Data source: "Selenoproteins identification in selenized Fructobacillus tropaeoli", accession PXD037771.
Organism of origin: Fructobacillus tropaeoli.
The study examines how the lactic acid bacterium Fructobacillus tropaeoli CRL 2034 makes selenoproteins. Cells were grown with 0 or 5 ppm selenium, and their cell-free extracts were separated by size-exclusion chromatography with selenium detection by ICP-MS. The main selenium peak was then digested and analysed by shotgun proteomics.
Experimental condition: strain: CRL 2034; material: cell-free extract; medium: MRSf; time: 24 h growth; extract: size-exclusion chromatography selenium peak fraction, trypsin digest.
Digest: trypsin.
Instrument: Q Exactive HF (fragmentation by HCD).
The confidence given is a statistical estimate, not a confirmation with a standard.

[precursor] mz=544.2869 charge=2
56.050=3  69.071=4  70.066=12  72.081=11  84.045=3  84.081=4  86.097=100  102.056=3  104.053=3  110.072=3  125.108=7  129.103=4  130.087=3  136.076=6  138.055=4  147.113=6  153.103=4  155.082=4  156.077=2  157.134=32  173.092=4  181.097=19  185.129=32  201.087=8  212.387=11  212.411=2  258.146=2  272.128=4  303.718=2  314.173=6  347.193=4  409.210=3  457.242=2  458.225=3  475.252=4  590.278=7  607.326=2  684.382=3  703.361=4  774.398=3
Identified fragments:
147.113 y1
347.193 y3
475.252 y4
590.278 y5
703.361 y6
774.398 y7
185.129 b2
314.173 b3
129.103 y1-18
130.087 y1-17
258.146 y2-18
457.242 y4-18
458.225 y4-17
157.134 a2
173.092 internal-AE-28
201.087 internal-AE
84.045 immonium E-18
84.081 immonium K-17
86.097 immonium L/I
102.056 immonium E
Peptide call: IAEALDQAEK (high, 99%)
Monoisotopic mass: 1086.5557 Da | Precursor mass error: +3.3 ppm | Intensity explained: 68% | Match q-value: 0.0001 | Protein's organism: Fructobacillus tropaeoli